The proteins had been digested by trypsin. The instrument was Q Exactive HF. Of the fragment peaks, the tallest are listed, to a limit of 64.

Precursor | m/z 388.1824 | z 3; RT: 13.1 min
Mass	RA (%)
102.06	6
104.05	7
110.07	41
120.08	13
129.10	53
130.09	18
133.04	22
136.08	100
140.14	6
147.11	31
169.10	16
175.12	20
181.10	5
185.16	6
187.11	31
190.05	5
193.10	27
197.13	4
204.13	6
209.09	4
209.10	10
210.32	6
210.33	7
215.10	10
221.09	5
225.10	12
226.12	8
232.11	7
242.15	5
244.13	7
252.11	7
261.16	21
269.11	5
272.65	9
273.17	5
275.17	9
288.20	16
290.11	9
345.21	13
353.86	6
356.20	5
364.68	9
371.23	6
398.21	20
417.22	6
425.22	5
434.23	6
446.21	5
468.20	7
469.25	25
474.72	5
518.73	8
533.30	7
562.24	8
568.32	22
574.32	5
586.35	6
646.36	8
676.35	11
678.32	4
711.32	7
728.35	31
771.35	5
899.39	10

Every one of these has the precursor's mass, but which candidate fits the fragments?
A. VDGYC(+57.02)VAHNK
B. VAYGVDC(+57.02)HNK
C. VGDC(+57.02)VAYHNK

A (VDGYC(+57.02)VAHNK).

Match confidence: 99%
Ion assignments:
110.07,Imm-H
129.10,y1-H2O
130.09,y1-NH3
133.04,Imm-C(cam)
136.08,Imm-Y
147.11,y1
187.11,a2
193.10,int GY-CO
209.10,int AH
215.10,b2
221.09,int GY
244.13,a3
252.11,int HN
261.16,y2
364.68,y6^2
398.21,y3
446.21,y7^2
468.20,int C(+57.02)VAH
469.25,y4
474.72,y8^2
568.32,y5
711.32,y6-NH3
728.35,y6